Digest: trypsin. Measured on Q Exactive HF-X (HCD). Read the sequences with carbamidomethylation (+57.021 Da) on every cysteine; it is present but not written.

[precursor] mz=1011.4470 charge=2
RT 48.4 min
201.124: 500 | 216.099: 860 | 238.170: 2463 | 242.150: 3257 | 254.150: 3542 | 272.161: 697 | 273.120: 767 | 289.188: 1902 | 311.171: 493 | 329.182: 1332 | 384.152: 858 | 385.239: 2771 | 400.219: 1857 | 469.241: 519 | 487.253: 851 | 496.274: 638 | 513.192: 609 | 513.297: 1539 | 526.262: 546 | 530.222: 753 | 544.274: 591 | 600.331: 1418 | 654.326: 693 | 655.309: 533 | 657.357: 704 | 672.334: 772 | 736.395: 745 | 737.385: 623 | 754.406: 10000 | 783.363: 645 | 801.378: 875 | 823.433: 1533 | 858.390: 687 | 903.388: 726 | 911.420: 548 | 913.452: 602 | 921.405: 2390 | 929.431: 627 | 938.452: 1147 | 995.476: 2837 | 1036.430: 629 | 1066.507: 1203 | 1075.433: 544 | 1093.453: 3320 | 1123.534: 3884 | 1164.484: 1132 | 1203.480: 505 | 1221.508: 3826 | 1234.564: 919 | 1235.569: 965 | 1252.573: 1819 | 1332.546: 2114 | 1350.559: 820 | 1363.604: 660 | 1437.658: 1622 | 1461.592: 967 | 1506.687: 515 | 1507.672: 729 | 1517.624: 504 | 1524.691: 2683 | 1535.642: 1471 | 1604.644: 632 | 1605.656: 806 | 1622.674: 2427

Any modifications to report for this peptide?
Yes. To be listed: phosphorylation on S13 and a SILAC label on K20.

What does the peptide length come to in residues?
20 amino acid residues.

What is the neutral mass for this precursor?
2020.879 Da, found by subtracting 1.00728 from the m/z and multiplying the difference by 2.

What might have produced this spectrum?
1. ASLQSGQEGAGDS(ph)PGSQFSK(+4) - 99%

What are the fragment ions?
201.124 [internal SL] | 216.099 [internal QS] | 238.170 [y2] | 242.150 [internal LQ] | 254.150 [b3-H2O] | 272.161 [b3] | 273.120 [internal QSG] | 311.171 [internal SLQ-H2O] | 329.182 [internal SLQ] | 385.239 [y3] | 400.219 [b4] | 469.241 [b5-H2O] | 487.253 [b5] | 496.274 [y4-NH3] | 513.297 [y4] | 526.262 [b6-H2O] | 544.274 [b6] | 600.331 [y5] | 654.326 [b7-H2O] | 655.309 [b7-NH3] | 657.357 [y6] | 672.334 [b7] | 736.395 [y7-H2O] | 737.385 [y7-NH3] | 754.406 [y7] | 783.363 [b8-H2O] | 801.378 [b8] | 823.433 [y8-H3PO4] | 858.390 [b9] | 903.388 [y8-H2O] | 911.420 [b10-H2O] | 921.405 [y8] | 929.431 [b10] | 938.452 [y9-H3PO4] | 995.476 [y10-H3PO4] | 1036.430 [y9] | 1066.507 [y11-H3PO4] | 1075.433 [y10-H2O] | 1093.453 [y10] | 1123.534 [y12-H3PO4] | 1164.484 [y11] | 1221.508 [y12] | 1252.573 [y13-H3PO4] | 1332.546 [y13-H2O] | 1350.559 [y13] | 1437.658 [y15-H3PO4] | 1461.592 [y14-NH3] | 1517.624 [y15-H2O] | 1524.691 [y16-H3PO4] | 1535.642 [y15] | 1604.644 [y16-H2O] | 1605.656 [y16-NH3] | 1622.674 [y16]

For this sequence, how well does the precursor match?
The expected m/z is 1011.4411, making the error +5.8 ppm.

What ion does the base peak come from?
For m/z 754.406, the assignment is y7: the last 7 residues (PGSQFSK), charge 1+.

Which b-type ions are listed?
b3, b4, b5, b6, b7, b8, b9 and b10.